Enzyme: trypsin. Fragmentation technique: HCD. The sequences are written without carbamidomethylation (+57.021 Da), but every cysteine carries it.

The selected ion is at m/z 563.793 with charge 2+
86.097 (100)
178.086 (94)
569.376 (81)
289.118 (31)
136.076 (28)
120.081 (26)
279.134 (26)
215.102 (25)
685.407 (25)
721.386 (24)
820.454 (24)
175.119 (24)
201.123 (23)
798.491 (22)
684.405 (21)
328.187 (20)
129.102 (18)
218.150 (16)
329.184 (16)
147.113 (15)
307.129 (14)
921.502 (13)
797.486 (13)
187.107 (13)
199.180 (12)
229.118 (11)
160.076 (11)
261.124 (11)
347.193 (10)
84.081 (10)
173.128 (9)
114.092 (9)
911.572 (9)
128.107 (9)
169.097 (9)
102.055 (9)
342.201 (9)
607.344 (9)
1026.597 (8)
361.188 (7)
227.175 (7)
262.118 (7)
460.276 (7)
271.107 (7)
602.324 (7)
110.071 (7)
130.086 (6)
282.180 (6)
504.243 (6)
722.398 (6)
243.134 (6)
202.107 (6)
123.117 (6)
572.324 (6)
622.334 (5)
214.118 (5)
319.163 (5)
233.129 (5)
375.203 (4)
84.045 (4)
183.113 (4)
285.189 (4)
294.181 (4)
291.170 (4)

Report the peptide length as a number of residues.
Peptide length = 9 residues.

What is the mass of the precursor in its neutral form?
Evaluating 2 × (m/z − 1.00728) gives 1125.571 Da.

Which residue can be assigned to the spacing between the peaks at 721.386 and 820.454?
The two peaks differ by 99.068; this matches valine (V), residue mass 99.068.

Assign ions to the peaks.
84.045 imm(E-H2O), 84.081 imm(K-NH3), 86.097 imm(L/I), 102.055 imm(E), 120.081 imm(F), 129.102 y1-H2O, 130.086 y1-NH3, 136.076 imm(Y), 147.113 y1, 178.086 a1, 201.123 y2-NH3, 214.118 internal-VN, 218.150 y2, 243.134 internal-LE, 262.118 internal-NF, 279.134 a2, 289.118 b2-H2O, 307.129 b2, 329.184 y3-H2O, 347.193 y3, 361.188 internal-VNF, 375.203 internal-NFL, 460.276 y4, 504.243 internal-NFLE, 607.344 y5, 721.386 y6, 820.454 y7, 921.502 y8

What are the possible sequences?
* [Acetyl]-YTVNFLEAK (fairly high)